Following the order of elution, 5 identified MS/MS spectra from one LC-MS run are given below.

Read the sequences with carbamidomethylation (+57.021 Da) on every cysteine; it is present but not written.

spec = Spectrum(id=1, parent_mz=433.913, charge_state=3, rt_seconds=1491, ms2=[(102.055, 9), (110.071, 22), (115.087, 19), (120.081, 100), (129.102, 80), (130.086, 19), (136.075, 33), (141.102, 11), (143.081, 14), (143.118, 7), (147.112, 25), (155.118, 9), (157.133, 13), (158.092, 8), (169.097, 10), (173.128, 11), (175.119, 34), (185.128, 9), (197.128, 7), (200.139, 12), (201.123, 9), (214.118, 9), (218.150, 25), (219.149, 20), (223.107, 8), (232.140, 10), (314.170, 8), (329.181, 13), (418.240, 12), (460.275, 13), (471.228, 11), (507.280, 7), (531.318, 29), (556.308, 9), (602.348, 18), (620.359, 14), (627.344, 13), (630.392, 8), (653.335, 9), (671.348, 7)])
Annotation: 147.112 [y1 +K]; 218.150 [y2 +A]; 460.275 [y4 +LQ(deam)]; 531.318 [y5 +A]; 602.348 [y6 +A]; 556.308 [b6]; 627.344 [b7 +A]; 129.102 [y1-H2O]; 130.086 [y1-NH3]; 200.139 [y2-H2O]; 201.123 [y2-NH3]; 329.181 [y3-H2O]; 214.118 [internal AAA]; 314.170 [internal ALQ(deam)]
Best match: VDKAAAAAAALQ(deam)AK (confidence 99%)

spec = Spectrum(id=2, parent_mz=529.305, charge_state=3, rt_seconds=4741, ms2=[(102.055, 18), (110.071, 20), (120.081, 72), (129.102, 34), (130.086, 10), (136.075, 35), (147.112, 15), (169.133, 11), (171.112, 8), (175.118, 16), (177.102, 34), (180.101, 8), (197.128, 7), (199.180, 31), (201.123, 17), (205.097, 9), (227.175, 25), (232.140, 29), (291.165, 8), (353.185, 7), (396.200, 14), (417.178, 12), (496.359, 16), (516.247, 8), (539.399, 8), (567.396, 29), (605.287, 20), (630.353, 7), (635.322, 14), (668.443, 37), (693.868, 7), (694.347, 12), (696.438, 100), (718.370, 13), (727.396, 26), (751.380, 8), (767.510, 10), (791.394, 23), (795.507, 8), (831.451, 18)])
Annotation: 147.112 [y1 +K]; 694.347 [y6]; 791.394 [y7 +P]; 396.200 [y7 2+]; 496.359 [b4]; 567.396 [b5 +A]; 696.438 [b6 +E]; 795.507 [b7 +V]; 129.102 [y1-H2O]; 130.086 [y1-NH3]; 727.396 [y7-CH4SO]; 539.399 [a5]; 668.443 [a6]; 767.510 [a7]; 417.178 [internal PTM(ox)A]; 516.247 [internal PTM(ox)AV]; 102.055 [immonium E]
Best match: RILLAEVPTM(ox)AVEK (confidence 90%)

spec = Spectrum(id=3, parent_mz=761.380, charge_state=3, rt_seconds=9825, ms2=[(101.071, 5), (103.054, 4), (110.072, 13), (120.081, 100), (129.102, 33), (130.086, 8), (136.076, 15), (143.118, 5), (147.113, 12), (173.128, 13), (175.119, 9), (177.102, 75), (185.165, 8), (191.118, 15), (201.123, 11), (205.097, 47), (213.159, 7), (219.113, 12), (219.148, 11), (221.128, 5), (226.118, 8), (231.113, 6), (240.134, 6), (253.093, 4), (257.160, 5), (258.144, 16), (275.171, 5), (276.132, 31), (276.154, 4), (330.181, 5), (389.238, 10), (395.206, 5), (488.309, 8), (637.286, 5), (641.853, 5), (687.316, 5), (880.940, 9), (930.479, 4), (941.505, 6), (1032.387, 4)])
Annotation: 147.113 [y1 +K]; 276.154 [y2 +Q(deam)]; 389.238 [y3 +I]; 488.309 [y4 +V]; 641.853 [y11 2+]; 880.940 [y15 2+]; 930.479 [y16 2+ +V]; 205.097 [b2 +GF]; 276.132 [b3 +A]; 129.102 [y1-H2O]; 130.086 [y1-NH3]; 258.144 [y2-H2O]; 177.102 [a2]; 173.128 [internal VT-CO]; 185.165 [internal IV-CO]; 191.118 [internal FA-CO]; 201.123 [internal VT]; 213.159 [internal IV]; 219.113 [internal FA]; 253.093 [internal DH]; 110.072 [immonium H]; 120.081 [immonium F]
Best match: GFAFVTFDDHDSVDKIVIQ(deam)K (confidence 90%)

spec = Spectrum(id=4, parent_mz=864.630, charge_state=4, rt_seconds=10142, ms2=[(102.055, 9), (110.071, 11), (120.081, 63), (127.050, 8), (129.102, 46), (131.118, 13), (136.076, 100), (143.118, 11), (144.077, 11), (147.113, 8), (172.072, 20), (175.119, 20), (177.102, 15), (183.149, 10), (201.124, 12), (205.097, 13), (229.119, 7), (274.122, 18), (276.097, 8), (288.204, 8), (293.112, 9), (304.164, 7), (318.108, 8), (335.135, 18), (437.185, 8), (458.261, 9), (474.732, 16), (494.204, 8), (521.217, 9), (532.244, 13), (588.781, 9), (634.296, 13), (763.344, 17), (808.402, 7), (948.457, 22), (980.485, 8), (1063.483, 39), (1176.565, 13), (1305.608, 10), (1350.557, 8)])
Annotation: 175.119 [y1 +R]; 304.164 [y2 +E]; 521.217 [y4 +CG]; 634.296 [y5 +L]; 763.344 [y6 +E]; 948.457 [y8 +GK]; 474.732 [y8 2+]; 1063.483 [y9 +N(deam)]; 532.244 [y9 2+]; 1176.565 [y10 +L]; 588.781 [y10 2+]; 1305.608 [y11 +E]; 172.072 [b2 +NG]; 335.135 [b3 +Y]; 318.108 [b3-NH3]; 144.077 [a2]; 177.102 [internal GF-CO]; 201.124 [internal VE-CO]; 205.097 [internal GF]; 229.119 [internal VE]; 274.122 [internal LC]; 293.112 [internal YE]; 102.055 [immonium E]; 120.081 [immonium F]; 136.076 [immonium Y]
Best match: NGYGFVEFEDSRDADDAVYELN(deam)GKELCGER (confidence 90%)

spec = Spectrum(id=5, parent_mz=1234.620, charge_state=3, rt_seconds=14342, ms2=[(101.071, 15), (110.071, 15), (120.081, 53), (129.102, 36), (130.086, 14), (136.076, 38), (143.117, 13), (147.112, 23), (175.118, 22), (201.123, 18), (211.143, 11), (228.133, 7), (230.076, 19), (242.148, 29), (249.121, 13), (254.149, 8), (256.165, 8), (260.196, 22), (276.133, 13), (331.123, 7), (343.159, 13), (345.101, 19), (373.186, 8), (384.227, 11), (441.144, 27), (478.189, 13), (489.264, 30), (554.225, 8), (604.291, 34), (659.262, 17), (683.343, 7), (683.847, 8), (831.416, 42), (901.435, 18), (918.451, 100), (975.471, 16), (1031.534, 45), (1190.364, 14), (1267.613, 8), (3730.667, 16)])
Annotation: 147.112 [y1 +K]; 260.196 [y2 +I]; 489.264 [y4 +ND]; 604.291 [y5 +D]; 831.416 [y8 +GGI]; 918.451 [y9 +S]; 1031.534 [y10 +I]; 256.165 [b3 +AAI]; 384.227 [b4 +Q]; 129.102 [y1-H2O]; 130.086 [y1-NH3]; 201.123 [internal VT]; 228.133 [internal QV]; 230.076 [internal ND]; 242.148 [internal IQ]; 249.121 [internal TF]; 276.133 [internal FQ]; 331.123 [internal NDT]; 343.159 [internal IDN]; 345.101 [internal DND]; 478.189 [internal TFND]; 101.071 [immonium Q]; 120.081 [immonium F]; 136.076 [immonium Y]
Best match: AAIQTFQNTYQVLAVTFNDTSDQIISGGIDNDIK via the M+1 peak (confidence 90%)

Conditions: Sample: Homo sapiens. Systematic proteome study of primary human endothelial cells and fibroblasts activated with interleukin 1-beta, fractionated into secreted, cytoplasmic and nuclear proteins to define cell type-specific inflammatory signatures. This dataset holds the nuclear protein fraction of stimulated endothelial cells (HUVEC). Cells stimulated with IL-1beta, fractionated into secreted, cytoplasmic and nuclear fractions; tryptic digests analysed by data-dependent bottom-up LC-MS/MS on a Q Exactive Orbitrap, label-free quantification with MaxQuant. Sample details: strain: HUVEC (primary human umbilical vein endothelial cells); material: endothelial cells; treatment: interleukin 1-beta; extract: nuclear protein fraction; method: label-free DDA, Q Exactive. Proteins were digested with trypsin. For these spectra the fragmentation method was HCD.